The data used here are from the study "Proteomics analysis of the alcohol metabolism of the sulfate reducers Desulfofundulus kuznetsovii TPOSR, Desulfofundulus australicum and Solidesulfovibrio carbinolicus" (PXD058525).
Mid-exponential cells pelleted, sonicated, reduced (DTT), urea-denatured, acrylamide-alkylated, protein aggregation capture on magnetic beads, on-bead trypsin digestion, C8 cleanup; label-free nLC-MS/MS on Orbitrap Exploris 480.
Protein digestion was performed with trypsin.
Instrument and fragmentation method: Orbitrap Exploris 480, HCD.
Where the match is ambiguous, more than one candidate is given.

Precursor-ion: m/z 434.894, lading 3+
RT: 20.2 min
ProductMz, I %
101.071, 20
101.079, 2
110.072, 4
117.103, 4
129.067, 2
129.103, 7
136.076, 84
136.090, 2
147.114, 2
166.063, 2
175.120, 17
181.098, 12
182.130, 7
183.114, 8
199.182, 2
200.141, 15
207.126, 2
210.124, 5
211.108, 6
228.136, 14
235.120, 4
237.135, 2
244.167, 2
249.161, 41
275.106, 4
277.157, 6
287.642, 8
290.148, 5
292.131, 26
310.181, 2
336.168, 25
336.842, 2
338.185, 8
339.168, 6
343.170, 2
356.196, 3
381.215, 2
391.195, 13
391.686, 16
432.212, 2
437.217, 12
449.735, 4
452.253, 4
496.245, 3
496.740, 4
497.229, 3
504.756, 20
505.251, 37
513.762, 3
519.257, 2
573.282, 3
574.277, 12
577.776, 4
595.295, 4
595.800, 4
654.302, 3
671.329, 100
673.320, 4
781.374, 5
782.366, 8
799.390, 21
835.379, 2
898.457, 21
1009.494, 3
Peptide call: LYQVQPHFDR
Certainty: 99%
Modifications: none
Chemical formula: C60H87N17O16
Monoisotopic mass: 1301.6517 Da
Backbone bonds with an ion: 9 of 9
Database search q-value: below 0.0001
Order taken from the database: none
Annotated peaks: Imm-Q at 101.071; Imm-H at 110.072; Imm-Y at 136.076; y1 at 175.120; int QV-CO at 200.141; int PH-CO at 207.126; int QV at 228.136; int PH at 235.120; a2 at 249.161; b2 at 277.157; y4++ at 287.642; y2 at 290.148; int YQ at 292.131; y5++ at 336.168; int QVQ at 356.196; y6-H2O++ at 391.195; y6-NH3++ at 391.686; y3 at 437.217; y7++ at 449.735; y8-H2O++ at 504.756; y8-NH3++ at 505.251; y8++ at 513.762; int YQVQ at 519.257; y4 at 574.277; y9++ at 595.295; y9++ M+1 at 595.800; y5-NH3 at 654.302; y5 at 671.329; y6-H2O at 781.374; y6-NH3 at 782.366; y6 at 799.390; y7 at 898.457; y8-NH3 at 1009.494